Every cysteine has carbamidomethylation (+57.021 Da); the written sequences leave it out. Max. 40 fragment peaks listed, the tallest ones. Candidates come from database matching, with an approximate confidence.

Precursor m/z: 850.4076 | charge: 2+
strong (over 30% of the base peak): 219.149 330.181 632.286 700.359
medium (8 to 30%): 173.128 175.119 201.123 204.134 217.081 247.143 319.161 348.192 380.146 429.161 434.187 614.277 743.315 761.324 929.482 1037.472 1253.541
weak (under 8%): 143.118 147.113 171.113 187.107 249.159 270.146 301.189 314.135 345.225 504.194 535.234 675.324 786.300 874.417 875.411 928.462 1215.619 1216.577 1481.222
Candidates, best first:
* FVTVSEYLEPTDDGK (prob. 99%)
Modified residues: none
Formula: C76H114N16O28
Calculated monoisotopic mass: 1698.7988 Da
Error: +1.1 ppm
Explained intensity: 72%
Backbone bonds with an ion: 12 of 14
From protein: Rab GDP dissociation inhibitor (g.27128, A0A1B6GUM8)
Precursor neutral mass: 1698.801 Da
Peak assignments: y1 (147.113) | y2 (204.134) | y3 (319.161) | y4 (434.187) | y5 (535.234) | y6 (632.286) | y7 (761.324) | y8 (874.417) | y9 (1037.472) | y11 (1253.541) | b2 (247.143) | b3 (348.192) | y2-NH3 (187.107) | y6-H2O (614.277) | y7-H2O (743.315) | b3-H2O (330.181) | a2 (219.149) | VT-CO internal (173.128) | VT internal (201.123) | SE internal (217.081) | PTD internal (314.135) | SEY internal (380.146) | PTDD internal (429.161)

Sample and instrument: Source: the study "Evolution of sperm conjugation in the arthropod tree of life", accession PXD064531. Conditions of this sample: organism: Cuerna striata; material: spermatostyles (pooled from several males); extract: SDS-PAGE gel slice, in-gel tryptic digest; fraction: gel slice 2. Protease: trypsin. Instrument of acquisition: Orbitrap Fusion Lumos.